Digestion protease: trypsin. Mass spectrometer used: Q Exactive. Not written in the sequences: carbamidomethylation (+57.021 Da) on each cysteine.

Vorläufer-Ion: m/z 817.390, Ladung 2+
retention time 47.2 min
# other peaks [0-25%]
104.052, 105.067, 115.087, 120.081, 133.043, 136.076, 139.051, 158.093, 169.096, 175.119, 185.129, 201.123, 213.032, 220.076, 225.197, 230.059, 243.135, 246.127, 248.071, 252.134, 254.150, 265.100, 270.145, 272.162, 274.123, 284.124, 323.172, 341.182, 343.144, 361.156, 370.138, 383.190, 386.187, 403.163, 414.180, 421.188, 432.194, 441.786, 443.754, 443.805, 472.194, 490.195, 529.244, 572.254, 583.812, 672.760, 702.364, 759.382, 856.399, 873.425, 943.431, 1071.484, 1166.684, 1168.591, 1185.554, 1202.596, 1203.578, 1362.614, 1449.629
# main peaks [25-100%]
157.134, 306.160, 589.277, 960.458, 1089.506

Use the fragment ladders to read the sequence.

The neutral mass is 1632.765 Da for the 2+ precursor at m/z 817.390.

y series from the C-terminal end, starting value H2O + H+ (19.018):
y1 175.119: +156.101 = R
y2 306.160: +131.041 = M
y3 421.188: +115.028 = D
y5 589.277: +168.089 = a gap consistent with A + P
y6 702.364: +113.087 = L/I
y7 759.382: +57.018 = G
y8 873.425: +114.043 = N
y9 960.458: +87.033 = S
y10 1089.506: +129.048 = E
y11 1202.596: +113.090 = L/I
y12 1362.614: +160.018 = C(+57.02)
Last y -> MH+ (whole peptide): 271.16 = a gap that this step does not resolve

We read the b series from the N-terminus, starting from a proton (1.007):
b2 185.129: +184.122 = a gap consistent with A + L/I
b3 272.162: +87.033 = S
b4 432.194: +160.032 = C(+57.02)

These steps get as far as [184.122 Da]SCLESNGL[168.089 Da]DMR, leaving the gaps open. L = Leu or Ile.

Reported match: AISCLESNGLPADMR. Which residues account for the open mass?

The gap of 184.122 is AI, calculated 184.121.
The gap of 168.089 is PA, calculated 168.090.
Total: 1632.760 Da calculated, 1632.765 Da from the precursor.

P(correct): 99%
Peaks accounted for:
104.052  M immonium
133.043  C(cam) immonium
157.134  a2
158.093  y1-NH3
169.096  internal-PA
175.119  y1
185.129  b2
201.123  internal-IS
220.076  internal-SC-CO
230.059  internal-SC-H2O
243.135  internal-LE
246.127  internal-CL-CO
248.071  internal-SC
254.150  b3-H2O
272.162  b3
274.123  internal-CL
284.124  internal-PAD
306.160  y2
343.144  internal-ISC-H2O
361.156  internal-ISC
403.163  internal-CLE
414.180  b4-H2O
421.188  y3
432.194  b4
490.195  internal-SCLE
572.254  y5-NH3
589.277  y5
702.364  y6
759.382  y7
856.399  y8-NH3
873.425  y8
943.431  y9-NH3
960.458  y9
1071.484  y10-H2O
1089.506  y10
1185.554  y11-NH3
1202.596  y11
1362.614  y12